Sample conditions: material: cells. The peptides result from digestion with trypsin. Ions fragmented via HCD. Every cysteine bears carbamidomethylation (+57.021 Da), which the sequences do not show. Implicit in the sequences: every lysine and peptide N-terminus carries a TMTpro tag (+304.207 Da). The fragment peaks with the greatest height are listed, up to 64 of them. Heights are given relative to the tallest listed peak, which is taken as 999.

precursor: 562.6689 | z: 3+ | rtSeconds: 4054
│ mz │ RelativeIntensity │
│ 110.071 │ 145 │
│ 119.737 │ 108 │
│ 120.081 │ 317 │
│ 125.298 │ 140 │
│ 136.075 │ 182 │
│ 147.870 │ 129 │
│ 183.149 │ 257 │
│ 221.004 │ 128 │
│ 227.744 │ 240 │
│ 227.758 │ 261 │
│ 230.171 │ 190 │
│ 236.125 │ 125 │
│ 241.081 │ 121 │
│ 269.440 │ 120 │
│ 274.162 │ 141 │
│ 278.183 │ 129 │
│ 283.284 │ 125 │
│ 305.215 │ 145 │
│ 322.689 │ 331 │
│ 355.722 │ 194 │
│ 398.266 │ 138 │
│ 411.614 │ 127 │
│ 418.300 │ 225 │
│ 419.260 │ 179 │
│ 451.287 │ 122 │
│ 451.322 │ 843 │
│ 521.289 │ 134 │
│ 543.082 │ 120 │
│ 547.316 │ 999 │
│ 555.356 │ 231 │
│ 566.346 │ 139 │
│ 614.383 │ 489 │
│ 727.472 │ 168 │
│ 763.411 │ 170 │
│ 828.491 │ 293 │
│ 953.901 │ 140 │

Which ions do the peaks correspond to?
451.322 y1, 614.383 y2, 727.472 y3, 419.260 b1, 547.316 b2, 828.491 b5, 355.722 y3-NH3^2, 136.075 Imm-Y, 305.215 tag ion

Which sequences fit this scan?
  NQPIAMLYK: 0.99

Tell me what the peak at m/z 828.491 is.
m/z 828.491 corresponds to b5, i.e. the first 5 residues (NQPIA), charge 1+.

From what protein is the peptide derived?
Tetratricopeptide repeat protein 13 (TTC13, Q8NBP0), residues 281 to 289.

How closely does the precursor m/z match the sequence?
The calculated value is m/z 562.6683, and the resulting error is +1.0 ppm.

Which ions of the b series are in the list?
b1, b2 and b5.